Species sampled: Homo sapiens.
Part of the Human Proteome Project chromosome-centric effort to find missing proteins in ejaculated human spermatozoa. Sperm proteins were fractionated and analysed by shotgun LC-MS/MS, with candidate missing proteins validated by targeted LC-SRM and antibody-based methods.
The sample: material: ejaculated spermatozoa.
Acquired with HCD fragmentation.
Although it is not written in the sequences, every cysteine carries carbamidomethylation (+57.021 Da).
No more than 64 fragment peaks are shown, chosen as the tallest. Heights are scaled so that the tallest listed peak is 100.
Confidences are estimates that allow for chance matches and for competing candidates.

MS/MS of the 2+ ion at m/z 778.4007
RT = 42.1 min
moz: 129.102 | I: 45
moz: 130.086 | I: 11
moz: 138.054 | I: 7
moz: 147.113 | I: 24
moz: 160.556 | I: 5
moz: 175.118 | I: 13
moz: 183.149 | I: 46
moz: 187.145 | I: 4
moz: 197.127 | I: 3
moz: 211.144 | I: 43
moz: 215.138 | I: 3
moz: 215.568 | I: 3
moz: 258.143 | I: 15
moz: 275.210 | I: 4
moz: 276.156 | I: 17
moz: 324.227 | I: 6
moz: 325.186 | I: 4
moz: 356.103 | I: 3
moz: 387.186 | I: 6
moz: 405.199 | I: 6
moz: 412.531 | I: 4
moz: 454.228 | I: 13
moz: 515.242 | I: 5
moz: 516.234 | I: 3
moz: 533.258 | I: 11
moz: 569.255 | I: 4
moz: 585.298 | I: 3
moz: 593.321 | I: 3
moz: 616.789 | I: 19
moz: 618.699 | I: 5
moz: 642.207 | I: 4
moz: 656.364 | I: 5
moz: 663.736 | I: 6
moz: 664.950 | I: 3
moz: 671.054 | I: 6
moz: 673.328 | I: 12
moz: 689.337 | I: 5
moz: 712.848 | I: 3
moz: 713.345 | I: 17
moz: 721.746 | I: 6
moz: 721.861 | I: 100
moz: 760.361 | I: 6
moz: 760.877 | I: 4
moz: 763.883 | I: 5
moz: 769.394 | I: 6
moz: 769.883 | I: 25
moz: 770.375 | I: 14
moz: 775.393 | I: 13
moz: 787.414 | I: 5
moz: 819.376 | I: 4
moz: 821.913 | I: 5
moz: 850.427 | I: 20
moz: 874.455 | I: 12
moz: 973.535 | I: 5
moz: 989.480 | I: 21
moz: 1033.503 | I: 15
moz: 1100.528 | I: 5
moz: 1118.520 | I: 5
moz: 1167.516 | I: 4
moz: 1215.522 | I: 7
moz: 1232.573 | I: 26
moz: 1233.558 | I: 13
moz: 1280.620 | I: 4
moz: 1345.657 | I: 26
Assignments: {"y1": 147.11, "y2": 276.16, "y3": 405.20, "y4": 533.26, "y6": 775.39, "y7": 874.46, "y8": 989.48, "y9": 1118.52, "y10": 1232.57, "y10²⁺": 616.79, "y11": 1345.66, "y11²⁺": 673.33, "y12²⁺": 721.86, "b2": 211.14, "b3": 324.23, "y1-H2O": 129.10, "y1-NH3": 130.09, "y2-H2O": 258.14, "y3-H2O": 387.19, "y4-H2O": 515.24, "y4-NH3": 516.23, "y9-H2O": 1100.53, "y12-H2O²⁺": 712.85, "y12-NH3²⁺": 713.35, "a2": 183.15, "p-H2O²⁺": 769.39, "p-NH3²⁺": 769.88, "int. PLN": 325.19, "int. PLNE": 454.23, "int. PLNED": 569.26}
Possible identities:
#1 LPLNEDVNKQEEK [99%]
Modifications: none
Precursor mass error: -1.4 ppm
Matched intensity: 73%
Backbone bonds with an ion: 11 of 12
Source protein: Equatorin (EQTN, Q9NQ60)
Location: 31-43
Stretches of unproven order: N8-K9